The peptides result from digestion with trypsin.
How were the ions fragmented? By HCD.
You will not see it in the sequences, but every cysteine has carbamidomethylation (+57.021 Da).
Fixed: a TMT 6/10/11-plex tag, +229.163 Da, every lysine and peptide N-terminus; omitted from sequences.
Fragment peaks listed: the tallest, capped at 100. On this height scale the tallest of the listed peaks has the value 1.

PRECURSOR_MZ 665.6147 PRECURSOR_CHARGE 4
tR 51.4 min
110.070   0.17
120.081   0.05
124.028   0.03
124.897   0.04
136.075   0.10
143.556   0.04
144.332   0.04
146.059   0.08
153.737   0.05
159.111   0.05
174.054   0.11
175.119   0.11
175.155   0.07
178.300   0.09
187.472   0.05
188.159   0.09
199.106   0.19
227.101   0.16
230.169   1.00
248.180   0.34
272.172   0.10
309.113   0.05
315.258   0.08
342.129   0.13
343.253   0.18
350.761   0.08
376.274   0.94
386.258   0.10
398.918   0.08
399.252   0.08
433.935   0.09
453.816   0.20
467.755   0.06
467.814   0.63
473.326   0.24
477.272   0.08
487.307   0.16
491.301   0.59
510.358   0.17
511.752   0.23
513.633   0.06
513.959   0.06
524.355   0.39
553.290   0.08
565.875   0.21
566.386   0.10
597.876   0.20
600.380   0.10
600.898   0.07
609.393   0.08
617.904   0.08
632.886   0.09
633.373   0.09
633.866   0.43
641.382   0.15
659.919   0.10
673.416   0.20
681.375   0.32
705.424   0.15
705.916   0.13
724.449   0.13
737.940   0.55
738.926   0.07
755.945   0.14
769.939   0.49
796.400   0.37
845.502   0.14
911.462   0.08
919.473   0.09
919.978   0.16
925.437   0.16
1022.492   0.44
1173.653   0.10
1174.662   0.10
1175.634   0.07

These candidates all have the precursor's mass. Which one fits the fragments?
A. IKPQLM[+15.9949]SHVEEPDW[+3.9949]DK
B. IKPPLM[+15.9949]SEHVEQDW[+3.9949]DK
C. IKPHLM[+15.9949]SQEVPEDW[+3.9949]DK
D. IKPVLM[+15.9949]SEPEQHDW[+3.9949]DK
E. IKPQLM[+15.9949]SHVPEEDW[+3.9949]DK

C fits best.

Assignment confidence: strong
Peak assignments: 110.070 [imm. H]; 199.106 [internal PE-CO]; 227.101 [internal PE]; 230.169 [cleaved tag]; 315.258 [a1]; 342.129 [internal PED]; 343.253 [b1]; 350.761 [b2^2]; 376.274 [y1]; 398.918 [b6^3]; 399.252 [b6^3 M+1]; 467.814 [b4^2]; 491.301 [y2]; 511.752 [y6^2]; 513.633 [b9^3]; 524.355 [b5^2]; 597.876 [b6^2]; 681.375 [y3]; 705.424 [b8^2]; 769.939 [b9^2]; 796.400 [y4]; 925.437 [y5]; 1022.492 [y6]